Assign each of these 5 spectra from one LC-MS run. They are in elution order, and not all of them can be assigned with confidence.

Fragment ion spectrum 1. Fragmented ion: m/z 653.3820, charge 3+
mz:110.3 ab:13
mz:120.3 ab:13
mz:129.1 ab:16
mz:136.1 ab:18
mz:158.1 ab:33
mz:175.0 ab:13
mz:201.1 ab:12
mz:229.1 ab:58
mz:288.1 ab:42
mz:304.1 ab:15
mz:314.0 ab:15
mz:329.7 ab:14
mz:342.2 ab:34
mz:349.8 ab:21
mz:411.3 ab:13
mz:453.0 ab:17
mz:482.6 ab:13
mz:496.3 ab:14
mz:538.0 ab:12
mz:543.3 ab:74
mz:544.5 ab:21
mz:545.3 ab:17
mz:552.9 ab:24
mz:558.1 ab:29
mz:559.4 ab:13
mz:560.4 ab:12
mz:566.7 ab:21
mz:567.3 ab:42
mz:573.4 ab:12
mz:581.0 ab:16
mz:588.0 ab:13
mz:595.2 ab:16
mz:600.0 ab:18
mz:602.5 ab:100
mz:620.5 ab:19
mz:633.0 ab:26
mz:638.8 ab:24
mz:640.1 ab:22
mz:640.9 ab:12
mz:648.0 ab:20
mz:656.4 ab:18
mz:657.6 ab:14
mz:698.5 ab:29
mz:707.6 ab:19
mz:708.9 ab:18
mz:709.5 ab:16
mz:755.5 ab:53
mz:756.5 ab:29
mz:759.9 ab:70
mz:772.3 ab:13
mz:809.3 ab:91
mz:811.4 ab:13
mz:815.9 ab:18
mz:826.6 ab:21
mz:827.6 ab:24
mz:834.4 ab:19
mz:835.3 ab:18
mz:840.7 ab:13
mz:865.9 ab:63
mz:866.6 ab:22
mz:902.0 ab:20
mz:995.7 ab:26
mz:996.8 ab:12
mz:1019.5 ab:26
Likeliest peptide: [+43.0058]-GGALVTRPLSHAVLPGITR
Chance of being right: 80%
Ions assigned:
mz:110.3 ab:13 (imm(H))
mz:120.3 ab:13 (unknown)
mz:129.1 ab:16 (unknown)
mz:136.1 ab:18 (unknown)
mz:158.1 ab:33 (b2)
mz:175.0 ab:13 (y1)
mz:201.1 ab:12 (a3)
mz:229.1 ab:58 (b3)
mz:288.1 ab:42 (unknown)
mz:304.1 ab:15 (unknown)
mz:314.0 ab:15 (unknown)
mz:329.7 ab:14 (unknown)
mz:342.2 ab:34 (b4)
mz:349.8 ab:21 (b7^2+)
mz:411.3 ab:13 (unknown)
mz:453.0 ab:17 (unknown)
mz:482.6 ab:13 (y9^2+)
mz:496.3 ab:14 (unknown)
mz:538.0 ab:12 (unknown)
mz:543.3 ab:74 (y5)
mz:544.5 ab:21 (y5 isotope)
mz:545.3 ab:17 (unknown)
mz:552.9 ab:24 (unknown)
mz:558.1 ab:29 (unknown)
mz:559.4 ab:13 (unknown)
mz:560.4 ab:12 (unknown)
mz:566.7 ab:21 (unknown)
mz:567.3 ab:42 (b11^2+)
mz:573.4 ab:12 (unknown)
mz:581.0 ab:16 (unknown)
mz:588.0 ab:13 (unknown)
mz:595.2 ab:16 (unknown)
mz:600.0 ab:18 (unknown)
mz:602.5 ab:100 (b12^2+)
mz:620.5 ab:19 (unknown)
mz:633.0 ab:26 (unknown)
mz:638.8 ab:24 (unknown)
mz:640.1 ab:22 (unknown)
mz:640.9 ab:12 (unknown)
mz:648.0 ab:20 (unknown)
mz:656.4 ab:18 (y6)
mz:657.6 ab:14 (unknown)
mz:698.5 ab:29 (b7)
mz:707.6 ab:19 (unknown)
mz:708.9 ab:18 (y13^2+ or b14^2+)
mz:709.5 ab:16 (unknown)
mz:755.5 ab:53 (y7)
mz:756.5 ab:29 (y7 isotope)
mz:759.9 ab:70 (y14^2+)
mz:772.3 ab:13 (unknown)
mz:809.3 ab:91 (y15^2+)
mz:811.4 ab:13 (unknown)
mz:815.9 ab:18 (unknown)
mz:826.6 ab:21 (y8)
mz:827.6 ab:24 (unknown)
mz:834.4 ab:19 (unknown)
mz:835.3 ab:18 (unknown)
mz:840.7 ab:13 (unknown)
mz:865.9 ab:63 (y16^2+)
mz:866.6 ab:22 (unknown)
mz:902.0 ab:20 (unknown)
mz:995.7 ab:26 (b10)
mz:996.8 ab:12 (b10 isotope)
mz:1019.5 ab:26 (unknown)

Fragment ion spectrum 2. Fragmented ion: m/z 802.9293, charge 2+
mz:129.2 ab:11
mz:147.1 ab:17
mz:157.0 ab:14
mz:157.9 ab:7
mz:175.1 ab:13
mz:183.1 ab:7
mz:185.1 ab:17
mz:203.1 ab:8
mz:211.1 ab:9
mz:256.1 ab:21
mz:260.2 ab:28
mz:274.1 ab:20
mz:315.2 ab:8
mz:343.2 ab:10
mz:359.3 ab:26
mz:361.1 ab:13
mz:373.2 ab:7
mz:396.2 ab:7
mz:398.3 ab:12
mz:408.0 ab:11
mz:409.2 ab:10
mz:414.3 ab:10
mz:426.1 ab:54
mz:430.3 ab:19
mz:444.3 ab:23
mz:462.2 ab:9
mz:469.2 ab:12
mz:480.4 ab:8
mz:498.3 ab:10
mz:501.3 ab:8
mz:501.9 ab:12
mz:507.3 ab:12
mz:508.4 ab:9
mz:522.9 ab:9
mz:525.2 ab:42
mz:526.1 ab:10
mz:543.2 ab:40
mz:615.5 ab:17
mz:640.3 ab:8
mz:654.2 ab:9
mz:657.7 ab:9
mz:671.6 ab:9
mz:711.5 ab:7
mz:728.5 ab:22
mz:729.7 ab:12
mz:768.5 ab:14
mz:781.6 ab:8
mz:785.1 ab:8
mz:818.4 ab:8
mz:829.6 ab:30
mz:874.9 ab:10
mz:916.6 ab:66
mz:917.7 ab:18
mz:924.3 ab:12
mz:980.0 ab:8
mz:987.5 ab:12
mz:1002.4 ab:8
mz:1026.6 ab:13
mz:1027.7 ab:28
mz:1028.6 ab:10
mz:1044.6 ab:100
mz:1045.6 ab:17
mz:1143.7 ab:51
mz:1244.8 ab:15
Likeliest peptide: N[+0.9840]SASTVQSTLNAAVLK
Chance of being right: 99%
Calculated mass: 1603.8417 Da | Order not shown by the fragments: N1-S2
Ions assigned:
mz:129.2 ab:11 (y1-H2O)
mz:147.1 ab:17 (y1)
mz:157.0 ab:14 (unknown)
mz:157.9 ab:7 (unknown)
mz:175.1 ab:13 (a2)
mz:183.1 ab:7 (unknown)
mz:185.1 ab:17 (b2-H2O)
mz:203.1 ab:8 (b2)
mz:211.1 ab:9 (unknown)
mz:256.1 ab:21 (b3-H2O)
mz:260.2 ab:28 (y2)
mz:274.1 ab:20 (b3)
mz:315.2 ab:8 (unknown)
mz:343.2 ab:10 (b4-H2O)
mz:359.3 ab:26 (y3)
mz:361.1 ab:13 (b4)
mz:373.2 ab:7 (unknown)
mz:396.2 ab:7 (unknown)
mz:398.3 ab:12 (unknown)
mz:408.0 ab:11 (unknown)
mz:409.2 ab:10 (unknown)
mz:414.3 ab:10 (unknown)
mz:426.1 ab:54 (unknown)
mz:430.3 ab:19 (y4)
mz:444.3 ab:23 (unknown)
mz:462.2 ab:9 (b5)
mz:469.2 ab:12 (unknown)
mz:480.4 ab:8 (unknown)
mz:498.3 ab:10 (unknown)
mz:501.3 ab:8 (y5)
mz:501.9 ab:12 (unknown)
mz:507.3 ab:12 (unknown)
mz:508.4 ab:9 (unknown)
mz:522.9 ab:9 (y10^2+)
mz:525.2 ab:42 (unknown)
mz:526.1 ab:10 (unknown)
mz:543.2 ab:40 (b6-H2O)
mz:615.5 ab:17 (y6)
mz:640.3 ab:8 (unknown)
mz:654.2 ab:9 (unknown)
mz:657.7 ab:9 (unknown)
mz:671.6 ab:9 (unknown)
mz:711.5 ab:7 (y7-NH3)
mz:728.5 ab:22 (y7)
mz:729.7 ab:12 (y7 isotope)
mz:768.5 ab:14 (unknown)
mz:781.6 ab:8 (unknown)
mz:785.1 ab:8 (unknown)
mz:818.4 ab:8 (unknown)
mz:829.6 ab:30 (y8)
mz:874.9 ab:10 (unknown)
mz:916.6 ab:66 (y9)
mz:917.7 ab:18 (y9 isotope)
mz:924.3 ab:12 (unknown)
mz:980.0 ab:8 (unknown)
mz:987.5 ab:12 (unknown)
mz:1002.4 ab:8 (unknown)
mz:1026.6 ab:13 (y10-H2O)
mz:1027.7 ab:28 (unknown)
mz:1028.6 ab:10 (unknown)
mz:1044.6 ab:100 (y10)
mz:1045.6 ab:17 (y10 isotope)
mz:1143.7 ab:51 (y11)
mz:1244.8 ab:15 (y12)

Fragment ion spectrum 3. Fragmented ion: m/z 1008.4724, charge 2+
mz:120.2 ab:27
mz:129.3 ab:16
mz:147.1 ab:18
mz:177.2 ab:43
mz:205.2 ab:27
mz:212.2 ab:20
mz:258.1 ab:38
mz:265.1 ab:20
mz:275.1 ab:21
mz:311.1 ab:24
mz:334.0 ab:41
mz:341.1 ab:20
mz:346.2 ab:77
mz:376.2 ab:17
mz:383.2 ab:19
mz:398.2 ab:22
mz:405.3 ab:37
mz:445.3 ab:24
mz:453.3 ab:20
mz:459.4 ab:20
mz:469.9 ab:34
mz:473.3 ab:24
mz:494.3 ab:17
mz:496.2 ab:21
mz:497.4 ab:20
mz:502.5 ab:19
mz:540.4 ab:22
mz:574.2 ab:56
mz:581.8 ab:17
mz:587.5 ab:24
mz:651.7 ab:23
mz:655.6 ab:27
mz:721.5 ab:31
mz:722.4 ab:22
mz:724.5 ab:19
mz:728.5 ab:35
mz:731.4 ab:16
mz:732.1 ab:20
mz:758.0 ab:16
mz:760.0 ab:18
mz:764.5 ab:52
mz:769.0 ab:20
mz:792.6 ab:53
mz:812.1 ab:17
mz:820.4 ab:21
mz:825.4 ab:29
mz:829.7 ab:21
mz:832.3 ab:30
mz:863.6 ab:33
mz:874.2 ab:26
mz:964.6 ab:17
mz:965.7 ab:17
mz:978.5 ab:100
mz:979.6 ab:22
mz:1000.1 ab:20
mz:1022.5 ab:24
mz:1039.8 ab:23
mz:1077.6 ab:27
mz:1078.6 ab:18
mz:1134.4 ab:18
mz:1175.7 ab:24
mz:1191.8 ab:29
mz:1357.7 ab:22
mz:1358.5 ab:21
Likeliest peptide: GFEYAEQNVN[+0.9840]AAFDLAQK
Chance of being right: 98%
Calculated mass: 2014.9272 Da | Order not shown by the fragments: G1-F2, Y4-Q7
Ions assigned:
mz:120.2 ab:27 (imm(F))
mz:129.3 ab:16 (unknown)
mz:147.1 ab:18 (y1)
mz:177.2 ab:43 (a2)
mz:205.2 ab:27 (b2)
mz:212.2 ab:20 (unknown)
mz:258.1 ab:38 (unknown)
mz:265.1 ab:20 (unknown)
mz:275.1 ab:21 (y2)
mz:311.1 ab:24 (unknown)
mz:334.0 ab:41 (b3)
mz:341.1 ab:20 (unknown)
mz:346.2 ab:77 (y3)
mz:376.2 ab:17 (unknown)
mz:383.2 ab:19 (unknown)
mz:398.2 ab:22 (unknown)
mz:405.3 ab:37 (unknown)
mz:445.3 ab:24 (unknown)
mz:453.3 ab:20 (unknown)
mz:459.4 ab:20 (y4)
mz:469.9 ab:34 (unknown)
mz:473.3 ab:24 (unknown)
mz:494.3 ab:17 (unknown)
mz:496.2 ab:21 (unknown)
mz:497.4 ab:20 (unknown)
mz:502.5 ab:19 (unknown)
mz:540.4 ab:22 (a5)
mz:574.2 ab:56 (y5)
mz:581.8 ab:17 (unknown)
mz:587.5 ab:24 (unknown)
mz:651.7 ab:23 (unknown)
mz:655.6 ab:27 (unknown)
mz:721.5 ab:31 (y6)
mz:722.4 ab:22 (unknown)
mz:724.5 ab:19 (unknown)
mz:728.5 ab:35 (unknown)
mz:731.4 ab:16 (unknown)
mz:732.1 ab:20 (unknown)
mz:758.0 ab:16 (unknown)
mz:760.0 ab:18 (unknown)
mz:764.5 ab:52 (unknown)
mz:769.0 ab:20 (unknown)
mz:792.6 ab:53 (y7)
mz:812.1 ab:17 (unknown)
mz:820.4 ab:21 (unknown)
mz:825.4 ab:29 (b7)
mz:829.7 ab:21 (unknown)
mz:832.3 ab:30 (unknown)
mz:863.6 ab:33 (y8)
mz:874.2 ab:26 (unknown)
mz:964.6 ab:17 (unknown)
mz:965.7 ab:17 (unknown)
mz:978.5 ab:100 (y9)
mz:979.6 ab:22 (y9 isotope)
mz:1000.1 ab:20 (unknown)
mz:1022.5 ab:24 (unknown)
mz:1039.8 ab:23 (unknown)
mz:1077.6 ab:27 (y10)
mz:1078.6 ab:18 (y10 isotope)
mz:1134.4 ab:18 (unknown)
mz:1175.7 ab:24 (unknown)
mz:1191.8 ab:29 (y11)
mz:1357.7 ab:22 (unknown)
mz:1358.5 ab:21 (unknown)

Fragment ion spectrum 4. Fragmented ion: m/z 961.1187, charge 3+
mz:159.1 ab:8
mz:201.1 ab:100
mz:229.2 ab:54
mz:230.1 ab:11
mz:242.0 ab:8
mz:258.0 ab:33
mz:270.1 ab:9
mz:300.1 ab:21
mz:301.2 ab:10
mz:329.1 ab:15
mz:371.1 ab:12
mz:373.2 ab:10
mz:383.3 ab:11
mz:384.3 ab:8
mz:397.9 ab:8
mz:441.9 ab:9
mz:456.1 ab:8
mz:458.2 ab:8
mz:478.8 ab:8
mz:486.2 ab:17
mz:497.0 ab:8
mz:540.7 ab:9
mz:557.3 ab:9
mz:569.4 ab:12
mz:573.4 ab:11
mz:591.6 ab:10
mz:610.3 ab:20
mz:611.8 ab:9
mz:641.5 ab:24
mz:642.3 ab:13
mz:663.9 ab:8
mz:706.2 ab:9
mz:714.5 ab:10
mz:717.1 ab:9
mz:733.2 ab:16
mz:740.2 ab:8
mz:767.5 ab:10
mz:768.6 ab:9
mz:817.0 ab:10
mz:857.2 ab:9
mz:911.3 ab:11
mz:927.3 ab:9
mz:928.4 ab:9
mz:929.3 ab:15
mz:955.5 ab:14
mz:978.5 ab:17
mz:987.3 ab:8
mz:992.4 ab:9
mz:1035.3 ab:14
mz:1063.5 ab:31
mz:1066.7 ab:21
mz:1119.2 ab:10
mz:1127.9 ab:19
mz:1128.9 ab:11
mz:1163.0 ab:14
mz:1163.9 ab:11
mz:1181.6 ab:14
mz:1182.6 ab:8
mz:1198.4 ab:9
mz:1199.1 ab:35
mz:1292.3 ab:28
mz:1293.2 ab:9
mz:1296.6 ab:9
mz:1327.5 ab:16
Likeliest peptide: DIAGEAAEGLVC[+57.0215]DVANDN[+0.9840]GGGQVVLSGHR
Chance of being right: 98%
Calculated mass: 2880.3308 Da | Order not shown by the fragments: D1-I2, G4-E5, G9-L10, V11-A15, G19-Q22, S26-R29
Ions assigned:
mz:159.1 ab:8 (unknown)
mz:201.1 ab:100 (a2)
mz:229.2 ab:54 (b2)
mz:230.1 ab:11 (unknown)
mz:242.0 ab:8 (unknown)
mz:258.0 ab:33 (unknown)
mz:270.1 ab:9 (unknown)
mz:300.1 ab:21 (b3)
mz:301.2 ab:10 (unknown)
mz:329.1 ab:15 (unknown)
mz:371.1 ab:12 (unknown)
mz:373.2 ab:10 (unknown)
mz:383.3 ab:11 (unknown)
mz:384.3 ab:8 (unknown)
mz:397.9 ab:8 (unknown)
mz:441.9 ab:9 (unknown)
mz:456.1 ab:8 (y4)
mz:458.2 ab:8 (a5)
mz:478.8 ab:8 (unknown)
mz:486.2 ab:17 (b5)
mz:497.0 ab:8 (unknown)
mz:540.7 ab:9 (unknown)
mz:557.3 ab:9 (b6)
mz:569.4 ab:12 (y5)
mz:573.4 ab:11 (unknown)
mz:591.6 ab:10 (y12^2+)
mz:610.3 ab:20 (b7-H2O)
mz:611.8 ab:9 (unknown)
mz:641.5 ab:24 (unknown)
mz:642.3 ab:13 (unknown)
mz:663.9 ab:8 (unknown)
mz:706.2 ab:9 (y14^2+)
mz:714.5 ab:10 (unknown)
mz:717.1 ab:9 (unknown)
mz:733.2 ab:16 (unknown)
mz:740.2 ab:8 (unknown)
mz:767.5 ab:10 (y7)
mz:768.6 ab:9 (unknown)
mz:817.0 ab:10 (unknown)
mz:857.2 ab:9 (unknown)
mz:911.3 ab:11 (unknown)
mz:927.3 ab:9 (b10)
mz:928.4 ab:9 (unknown)
mz:929.3 ab:15 (unknown)
mz:955.5 ab:14 (parent-H2O^3+)
mz:978.5 ab:17 (unknown)
mz:987.3 ab:8 (unknown)
mz:992.4 ab:9 (unknown)
mz:1035.3 ab:14 (unknown)
mz:1063.5 ab:31 (y21^2+)
mz:1066.7 ab:21 (y11)
mz:1119.2 ab:10 (unknown)
mz:1127.9 ab:19 (y22^2+)
mz:1128.9 ab:11 (unknown)
mz:1163.0 ab:14 (y23^2+)
mz:1163.9 ab:11 (unknown)
mz:1181.6 ab:14 (y12)
mz:1182.6 ab:8 (y12 isotope)
mz:1198.4 ab:9 (unknown)
mz:1199.1 ab:35 (unknown)
mz:1292.3 ab:28 (unknown)
mz:1293.2 ab:9 (unknown)
mz:1296.6 ab:9 (y13)
mz:1327.5 ab:16 (y27^2+)

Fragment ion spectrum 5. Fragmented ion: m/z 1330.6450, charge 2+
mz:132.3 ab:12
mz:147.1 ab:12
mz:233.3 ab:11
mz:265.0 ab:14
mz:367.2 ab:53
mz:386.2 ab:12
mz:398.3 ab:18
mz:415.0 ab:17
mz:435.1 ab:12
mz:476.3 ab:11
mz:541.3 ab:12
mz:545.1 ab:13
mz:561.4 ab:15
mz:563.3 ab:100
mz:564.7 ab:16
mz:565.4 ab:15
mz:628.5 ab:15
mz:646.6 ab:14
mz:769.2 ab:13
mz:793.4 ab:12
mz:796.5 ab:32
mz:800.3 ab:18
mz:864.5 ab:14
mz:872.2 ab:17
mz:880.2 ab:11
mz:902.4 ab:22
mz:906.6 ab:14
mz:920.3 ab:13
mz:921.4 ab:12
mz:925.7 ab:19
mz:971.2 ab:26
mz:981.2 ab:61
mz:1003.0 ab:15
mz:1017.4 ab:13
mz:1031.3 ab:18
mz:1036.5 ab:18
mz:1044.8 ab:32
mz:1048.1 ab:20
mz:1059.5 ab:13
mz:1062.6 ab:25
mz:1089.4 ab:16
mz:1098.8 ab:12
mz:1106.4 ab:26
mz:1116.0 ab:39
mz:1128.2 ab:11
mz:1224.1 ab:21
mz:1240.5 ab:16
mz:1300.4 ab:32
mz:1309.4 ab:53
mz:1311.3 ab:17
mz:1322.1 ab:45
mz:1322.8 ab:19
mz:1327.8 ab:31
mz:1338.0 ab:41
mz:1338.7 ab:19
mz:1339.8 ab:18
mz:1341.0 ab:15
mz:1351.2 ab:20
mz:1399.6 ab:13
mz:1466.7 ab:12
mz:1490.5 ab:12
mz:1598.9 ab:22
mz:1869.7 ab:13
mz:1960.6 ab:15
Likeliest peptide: not identified

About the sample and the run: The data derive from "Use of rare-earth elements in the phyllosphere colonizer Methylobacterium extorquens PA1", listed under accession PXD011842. The sample was sourced from Methylorubrum extorquens PA1. The sample: strain: PA1; material: bacterial cells. The peptides result from digestion with trypsin. Spectra were acquired by HCD fragmentation; the instrument was Orbitrap Fusion. Fragment masses are of low resolution, good to about 0.5 m/z.